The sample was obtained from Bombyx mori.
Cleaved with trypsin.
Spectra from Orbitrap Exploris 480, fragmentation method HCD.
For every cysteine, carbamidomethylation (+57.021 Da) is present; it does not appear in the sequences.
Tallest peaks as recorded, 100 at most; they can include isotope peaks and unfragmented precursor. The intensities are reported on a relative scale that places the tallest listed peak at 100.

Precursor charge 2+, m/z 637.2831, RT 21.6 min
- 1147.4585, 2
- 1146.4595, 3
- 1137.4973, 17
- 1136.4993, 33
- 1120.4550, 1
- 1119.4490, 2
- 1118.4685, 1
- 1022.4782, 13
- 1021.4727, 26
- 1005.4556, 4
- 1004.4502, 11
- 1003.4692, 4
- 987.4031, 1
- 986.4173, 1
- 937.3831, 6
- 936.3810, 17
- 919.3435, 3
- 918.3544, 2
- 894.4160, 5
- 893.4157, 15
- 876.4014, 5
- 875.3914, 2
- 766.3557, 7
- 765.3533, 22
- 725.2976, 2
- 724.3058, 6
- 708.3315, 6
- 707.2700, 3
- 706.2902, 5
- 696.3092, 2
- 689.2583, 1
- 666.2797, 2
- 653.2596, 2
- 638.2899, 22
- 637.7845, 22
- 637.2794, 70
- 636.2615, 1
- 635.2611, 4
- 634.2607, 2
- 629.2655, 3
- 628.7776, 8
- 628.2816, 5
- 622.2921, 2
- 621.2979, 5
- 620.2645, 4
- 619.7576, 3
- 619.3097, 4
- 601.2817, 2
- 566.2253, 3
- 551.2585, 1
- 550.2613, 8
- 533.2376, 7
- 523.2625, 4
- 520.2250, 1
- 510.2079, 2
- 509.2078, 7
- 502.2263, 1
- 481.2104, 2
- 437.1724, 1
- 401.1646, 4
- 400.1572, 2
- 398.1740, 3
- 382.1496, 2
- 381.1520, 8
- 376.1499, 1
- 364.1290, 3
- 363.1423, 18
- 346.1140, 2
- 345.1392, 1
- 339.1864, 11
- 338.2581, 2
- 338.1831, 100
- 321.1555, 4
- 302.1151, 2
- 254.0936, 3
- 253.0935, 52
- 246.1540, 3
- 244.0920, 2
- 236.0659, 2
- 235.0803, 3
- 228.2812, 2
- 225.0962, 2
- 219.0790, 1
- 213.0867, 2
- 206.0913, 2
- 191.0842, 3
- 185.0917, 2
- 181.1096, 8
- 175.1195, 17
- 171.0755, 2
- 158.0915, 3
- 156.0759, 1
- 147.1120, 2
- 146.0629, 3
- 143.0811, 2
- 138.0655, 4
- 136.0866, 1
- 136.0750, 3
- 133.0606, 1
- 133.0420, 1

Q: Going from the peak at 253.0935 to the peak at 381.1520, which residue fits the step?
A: The spacing comes out at 128.0585. That corresponds to glutamine (Q), residue mass 128.0586.

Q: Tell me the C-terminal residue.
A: R = arginine.

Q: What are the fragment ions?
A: 338.18 y2, 637.28 p(2+), 253.09 b2, 1136.50 y10, 1021.47 y9, 765.35 y7, 637.78 p(2+) 13C, 638.29 p(2+) 13C2, 363.14 b3-H2O, 175.12 y1, 1137.50 y10 13C, 936.38 b9, 893.42 y8, 1022.48 y9 13C, 1004.45 y9-NH3, 339.19 y2 13C, 550.26 y4, 381.15 b3, 628.78 p-NH3(2+), 509.21 b4, 766.36 y7 13C, 533.24 y4-NH3, 937.38 b9 13C, 724.31 b7, 708.33 y6, 628.28 p-H2O(2+), 894.42 y8 13C, 621.30 y5, 706.29 b7-H2O, 321.16 y2-NH3, 635.26 b6-H2O, 1003.47 y9-H2O, 1005.46 y9-NH3 13C, 919.34 b9-NH3, 158.09 y1-NH3, 364.13 b3-NH3, 136.08 imm. Y, 235.08 b2-H2O, 707.27 b7-NH3, 566.23 b5, 244.09 internal-DQ, 185.09 internal-PD-CO, 653.26 b6, 225.10 a2, 696.31 a7, 213.09 internal-PD, 875.39 y8-H2O, 510.21 b4 13C, 376.15 internal-PDY, 502.23 y9-H2O(2+), 636.26 b6-H2O 13C

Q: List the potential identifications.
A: HDQQGSAPDYR
Conf.: 99%

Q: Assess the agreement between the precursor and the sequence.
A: Calculation gives m/z 637.2814, hence an error of +2.6 ppm.

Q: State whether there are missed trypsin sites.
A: No missed sites.

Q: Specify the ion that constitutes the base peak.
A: m/z 338.1831 is due to y2, that is, the last 2 residues (YR), charge 1+.